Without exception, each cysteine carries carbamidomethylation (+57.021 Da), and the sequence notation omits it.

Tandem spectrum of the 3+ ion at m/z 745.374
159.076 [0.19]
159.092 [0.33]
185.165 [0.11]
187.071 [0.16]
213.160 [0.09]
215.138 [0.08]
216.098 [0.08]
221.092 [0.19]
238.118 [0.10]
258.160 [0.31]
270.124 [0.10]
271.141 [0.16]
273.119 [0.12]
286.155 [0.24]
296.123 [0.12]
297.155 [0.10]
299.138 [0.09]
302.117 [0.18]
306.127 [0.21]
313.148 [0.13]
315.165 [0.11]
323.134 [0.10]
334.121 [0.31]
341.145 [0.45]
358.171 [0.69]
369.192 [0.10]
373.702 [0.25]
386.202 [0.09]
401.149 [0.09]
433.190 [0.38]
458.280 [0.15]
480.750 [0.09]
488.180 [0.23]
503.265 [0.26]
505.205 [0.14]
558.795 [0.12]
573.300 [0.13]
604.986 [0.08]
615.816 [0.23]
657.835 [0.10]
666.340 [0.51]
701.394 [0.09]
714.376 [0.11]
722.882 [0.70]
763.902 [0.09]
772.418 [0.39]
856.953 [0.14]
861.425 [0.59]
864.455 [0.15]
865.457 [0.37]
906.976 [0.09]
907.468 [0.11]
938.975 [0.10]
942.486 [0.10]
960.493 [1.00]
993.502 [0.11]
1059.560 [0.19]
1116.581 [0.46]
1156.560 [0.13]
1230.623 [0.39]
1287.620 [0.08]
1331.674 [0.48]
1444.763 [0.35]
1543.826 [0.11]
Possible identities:
1. DAK[Carbamyl]M[Oxidation]WVLTNGVVDSRPCVK, probability 90%
Mods: carbamylation on K3 and oxidation on M4 | Calculated mass: 2233.0984 Da | Neutral mass: 2233.100 Da | Order not fixed by the main ion series: D1-A2, S14-R15, P16-K19
Marked peaks:
159.076 [0.19] = a2
159.092 [0.33] = imm W
185.165 [0.11] = internal VL-CO
187.071 [0.16] = b2
213.160 [0.09] = internal VL
215.138 [0.08] = internal LT
216.098 [0.08] = internal TN
221.092 [0.19] = ?
238.118 [0.10] = ?
258.160 [0.31] = internal WV-CO
270.124 [0.10] = ?
271.141 [0.16] = internal NGV
273.119 [0.12] = internal TNG
286.155 [0.24] = internal WV
296.123 [0.12] = ?
297.155 [0.10] = ?
299.138 [0.09] = ?
302.117 [0.18] = ?
306.127 [0.21] = internal M[Oxidation]W-CO
313.148 [0.13] = ?
315.165 [0.11] = ?
323.134 [0.10] = ?
334.121 [0.31] = internal M[Oxidation]W
341.145 [0.45] = b3-NH3
358.171 [0.69] = b3
369.192 [0.10] = ?
373.702 [0.25] = y6++
386.202 [0.09] = internal LTNG
401.149 [0.09] = ?
433.190 [0.38] = internal M[Oxidation]WV
458.280 [0.15] = ?
480.750 [0.09] = y8++
488.180 [0.23] = b4-NH3
503.265 [0.26] = y4
505.205 [0.14] = b4
558.795 [0.12] = y10++
573.300 [0.13] = ?
604.986 [0.08] = ?
615.816 [0.23] = y11++
657.835 [0.10] = ?
666.340 [0.51] = y12++
701.394 [0.09] = ?
714.376 [0.11] = ?
722.882 [0.70] = y13++
763.902 [0.09] = y14-NH3++
772.418 [0.39] = y14++
856.953 [0.14] = ?
861.425 [0.59] = y7
864.455 [0.15] = ?
865.457 [0.37] = y15++
906.976 [0.09] = y16-CH4SO++
907.468 [0.11] = ?
938.975 [0.10] = y16++
942.486 [0.10] = y8-H2O
960.493 [1.00] = y8
993.502 [0.11] = ?
1059.560 [0.19] = y9
1116.581 [0.46] = y10
1156.560 [0.13] = ?
1230.623 [0.39] = y11
1287.620 [0.08] = ?
1331.674 [0.48] = y12
1444.763 [0.35] = y13
1543.826 [0.11] = y14

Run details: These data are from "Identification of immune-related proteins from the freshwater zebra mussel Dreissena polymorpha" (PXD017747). The material is from Dreissena polymorpha. Digested with trypsin. Instrument for these spectra: Q Exactive HF.